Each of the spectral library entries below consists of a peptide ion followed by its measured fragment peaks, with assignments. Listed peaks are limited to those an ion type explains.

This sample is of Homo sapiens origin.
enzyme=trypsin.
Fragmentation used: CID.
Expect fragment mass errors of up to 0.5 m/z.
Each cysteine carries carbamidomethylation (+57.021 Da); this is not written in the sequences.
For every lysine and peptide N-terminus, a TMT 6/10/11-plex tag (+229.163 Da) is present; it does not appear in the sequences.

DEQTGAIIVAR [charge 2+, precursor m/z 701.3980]
[229.2] 7 (y2-NH3)
[328.2] 10 (y3-NH3)
[345.2] 61 (y3)
[441.3] 6 (y4-NH3)
[446.3] 22 (a2)
[458.2] 12 (y4)
[474.4] 58 (b2)
[529.3] 10 (y10^2+)
[571.4] 11 (y5)
[574.2] 9 (a3)
[642.4] 11 (y6)
[685.3] 11 (b4-H2O)
[692.6] 97 (p-H2O^2+)
[800.5] 33 (y8)
[801.5] 8 (y8 isotope)
[831.4] 79 (b6)
[832.5] 22 (b6 isotope)
[910.5] 5 (y9-H2O)
[911.5] 8 (y9-NH3)
[927.5] 6 (b7-NH3)
[928.5] 58 (y9)
[929.5] 20 (y9 isotope)
[944.5] 94 (b7)
[945.5] 19 (b7 isotope)
[1039.6] 9 (b8-H2O or y10-H2O)
[1057.5] 100 (y10)
[1058.6] 37 (y10 isotope)
[1156.6] 30 (b9)
[1157.6] 14 (b9 isotope)
[1227.7] 32 (b10)
[1228.7] 9 (b10 isotope)
Probability correct: 99%

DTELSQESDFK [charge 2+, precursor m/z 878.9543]
[345.1] 14 (b1)
[376.2] 13 (y1)
[446.2] 12 (b2)
[523.3] 100 (y2)
[524.2] 32 (y2 isotope)
[575.3] 34 (b3)
[638.3] 10 (y3)
[660.3] 12 (a4)
[688.3] 16 (b4)
[725.3] 30 (y4)
[726.2] 11 (y4 isotope)
[775.3] 13 (b5)
[854.3] 29 (y5)
[870.2] 87 (p-H2O^2+)
[903.4] 14 (b6)
[982.3] 12 (y6)
[1032.5] 29 (b7)
[1069.7] 44 (y7)
[1119.7] 11 (b8)
[1182.7] 21 (y8)
[1183.5] 15 (y8 isotope)
[1216.7] 11 (b9-H2O)
[1234.5] 80 (b9)
[1235.6] 49 (b9 isotope)
[1311.8] 13 (y9)
[1381.7] 10 (b10)
[1382.7] 9 (b10 isotope)
[1412.8] 17 (y10)
[1413.8] 10 (y10 isotope)
Probability correct: 99%

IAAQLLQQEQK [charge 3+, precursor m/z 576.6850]
[363.9] 23 (b5^2+)
[376.3] 36 (y1)
[377.3] 6 (y1 isotope)
[381.4] 11 (y4^2+)
[420.4] 56 (b6^2+)
[436.7] 18 (y5-NH3^2+ or y5-H2O^2+)
[445.4] 19 (y5^2+)
[484.3] 8 (b7^2+)
[487.3] 3 (y2-NH3)
[504.4] 51 (y2)
[505.5] 6 (y2 isotope)
[548.5] 29 (b8^2+)
[613.2] 100 (b9^2+)
[633.3] 27 (y3)
[634.3] 11 (y3 isotope)
[676.7] 11 (b10^2+)
[726.4] 30 (b5)
[727.6] 10 (b5 isotope)
[744.4] 4 (y4-NH3)
[761.4] 18 (y4)
[762.5] 6 (y4 isotope)
[839.5] 31 (b6)
[840.5] 11 (b6 isotope)
[889.5] 11 (y5)
[890.6] 3 (y5 isotope)
[967.5] 17 (b7)
[968.6] 7 (b7 isotope)
Probability correct: 99%